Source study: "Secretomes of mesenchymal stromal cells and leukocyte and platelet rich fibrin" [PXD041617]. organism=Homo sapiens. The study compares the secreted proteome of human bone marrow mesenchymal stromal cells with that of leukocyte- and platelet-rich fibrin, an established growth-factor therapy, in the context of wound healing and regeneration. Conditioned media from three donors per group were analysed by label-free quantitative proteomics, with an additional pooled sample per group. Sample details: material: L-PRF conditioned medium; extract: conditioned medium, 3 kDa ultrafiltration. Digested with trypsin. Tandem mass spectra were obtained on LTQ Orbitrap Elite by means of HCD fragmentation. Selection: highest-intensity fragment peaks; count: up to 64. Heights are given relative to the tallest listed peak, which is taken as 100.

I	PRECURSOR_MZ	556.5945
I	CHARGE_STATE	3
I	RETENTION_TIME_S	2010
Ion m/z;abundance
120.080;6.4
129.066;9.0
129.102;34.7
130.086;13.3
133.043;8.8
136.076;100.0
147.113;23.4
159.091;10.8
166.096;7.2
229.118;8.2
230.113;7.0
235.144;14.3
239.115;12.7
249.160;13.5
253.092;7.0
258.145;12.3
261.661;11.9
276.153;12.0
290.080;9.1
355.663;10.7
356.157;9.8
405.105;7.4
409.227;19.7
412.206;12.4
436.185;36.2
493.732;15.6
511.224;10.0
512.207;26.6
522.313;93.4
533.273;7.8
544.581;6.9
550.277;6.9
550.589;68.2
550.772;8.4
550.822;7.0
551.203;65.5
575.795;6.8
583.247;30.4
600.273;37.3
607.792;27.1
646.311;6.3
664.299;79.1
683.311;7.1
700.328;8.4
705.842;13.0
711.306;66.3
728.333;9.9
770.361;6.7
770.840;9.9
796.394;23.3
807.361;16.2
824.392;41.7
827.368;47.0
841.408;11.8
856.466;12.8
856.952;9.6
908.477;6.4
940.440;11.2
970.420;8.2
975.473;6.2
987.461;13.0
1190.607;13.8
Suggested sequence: QEDRAQLYIDC(+57.02)EK
Chance of being right: 99%
Competing matches: nothing close
Formula: C69H110N20O26S
Calculated mass: 1666.7621 Da
Error: -0.2 ppm
Intensity explained: 71%
Backbone bonds with an ion: 10 of 12
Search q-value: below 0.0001
Precursor neutral mass: 1666.762 Da
Order not fixed by the main ion series: D3-A5
Fragment ions:
147.113,y1
276.153,y2
436.185,y3
551.203,y4
664.299,y5
827.368,y6
940.440,y7
705.842,y11(2+)
770.361,y12(2+)
600.273,b5
728.333,b6
841.408,b7
129.102,y1-H2O
130.086,y1-NH3
258.145,y2-H2O
511.224,b4-H2O
512.207,b4-NH3
583.247,b5-NH3
711.306,b6-NH3
355.663,b6-H2O(2+)
356.157,b6-NH3(2+)
824.392,b7-NH3
412.206,b7-H2O(2+)
987.461,b8-NH3
493.732,b8-H2O(2+)
550.277,b9-H2O(2+)
550.772,b9-NH3(2+)
607.792,b10-H2O(2+)
230.113,a2
550.589,parent-H2O(3+)
229.118,int(ID)
290.080,int(C(+57.02)E)
405.105,int(DC(+57.02)E)
133.043,immonium C(cam)
136.076,immonium Y